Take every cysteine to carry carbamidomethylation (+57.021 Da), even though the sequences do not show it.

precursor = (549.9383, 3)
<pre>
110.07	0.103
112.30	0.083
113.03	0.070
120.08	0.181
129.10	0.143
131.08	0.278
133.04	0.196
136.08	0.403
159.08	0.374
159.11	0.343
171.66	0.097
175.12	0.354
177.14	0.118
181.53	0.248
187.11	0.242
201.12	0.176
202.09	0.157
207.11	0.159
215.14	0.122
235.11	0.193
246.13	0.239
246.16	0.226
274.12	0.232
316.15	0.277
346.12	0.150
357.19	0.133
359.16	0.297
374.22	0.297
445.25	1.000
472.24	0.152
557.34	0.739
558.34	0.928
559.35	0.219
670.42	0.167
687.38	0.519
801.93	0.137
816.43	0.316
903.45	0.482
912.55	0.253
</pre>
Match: SAEALCLSEELAQAR (high)
Elemental formula: C67H114N20O26S
Theoretical neutral mass: 1646.7934 Da
Bonds covered: 11 of 14
Protein match: Coiled-coil domain-containing protein 88B (Ccdc88b, Q4QRL3)
Protein positions: 764-778
Taxon: Mus musculus
Neutral mass: 1646.793 Da
Order taken from the database: S1-A2, E3-A4, C6-L7
Identified fragments: 445.25 -> y4; 558.34 -> y5; 687.38 -> y6; 903.45 -> y8; 159.08 -> b2; 175.12 -> y1; 816.43 -> y7; 359.16 -> b4; 374.22 -> y3; 131.08 -> a2; 246.13 -> LC-CO internal; 274.12 -> LC internal; 246.16 -> y2; 133.04 -> C(cam) immonium; 201.12 -> LS internal; 472.24 -> b5; 357.19 -> y3-NH3

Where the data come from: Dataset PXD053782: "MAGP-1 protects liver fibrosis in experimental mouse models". The sample comes from Mus musculus. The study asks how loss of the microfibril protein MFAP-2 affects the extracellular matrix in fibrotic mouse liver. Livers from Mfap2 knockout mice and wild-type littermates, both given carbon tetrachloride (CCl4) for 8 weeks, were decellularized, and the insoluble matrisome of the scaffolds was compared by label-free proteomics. Liver decellularized with NaCl then SDS and acetone wash; reduced, alkylated, PNGase F deglycosylated, digested with Lys-C and trypsin, C18 desalted; nanoLC on C18 column, Orbitrap Eclipse with FAIMS, label-free DDA with HCD. Recorded for this sample: material: liver extracellular matrix scaffold; genotype: wild type (Mfap2+/+ littermate); treatment: carbon tetrachloride (CCl4) injection; time: 8 weeks of CCl4; extract: decellularized insoluble matrix, in-solution digest. Digestion enzyme: trypsin. Fragmentation was carried out by HCD.